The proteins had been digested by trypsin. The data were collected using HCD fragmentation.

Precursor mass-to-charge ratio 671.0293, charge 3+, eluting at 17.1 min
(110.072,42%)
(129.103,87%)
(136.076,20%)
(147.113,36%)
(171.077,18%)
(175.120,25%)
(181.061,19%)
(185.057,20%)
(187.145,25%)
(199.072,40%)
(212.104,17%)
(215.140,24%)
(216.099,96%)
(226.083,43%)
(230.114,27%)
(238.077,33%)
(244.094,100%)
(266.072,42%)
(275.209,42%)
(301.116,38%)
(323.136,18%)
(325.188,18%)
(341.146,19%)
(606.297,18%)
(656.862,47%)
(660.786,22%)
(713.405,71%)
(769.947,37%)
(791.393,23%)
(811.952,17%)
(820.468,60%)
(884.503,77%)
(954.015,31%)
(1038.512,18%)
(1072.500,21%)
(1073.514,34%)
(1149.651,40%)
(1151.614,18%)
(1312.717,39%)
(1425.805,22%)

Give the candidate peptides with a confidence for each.
NEGATILYGGERPQHLKK (confident)

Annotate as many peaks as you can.
110.07: imm H
129.10: y1-H2O
136.08: imm Y
147.11: y1
187.15: TI-CO internal
212.10: GAT-H2O internal
215.14: TI internal
216.10: a2
226.08: b2-H2O
230.11: GAT internal
244.09: b2
275.21: y2
301.12: b3
656.86: y11²⁺
713.41: y12²⁺
769.95: y13²⁺
811.95: y14-NH3²⁺
820.47: y14²⁺
884.50: y16²⁺
1149.65: y10
1312.72: y11
1425.81: y12

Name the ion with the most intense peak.
At m/z 244.094 the ion is b2, which denotes the first 2 residues (NE), charge 1+.

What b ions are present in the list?
b2 and b3.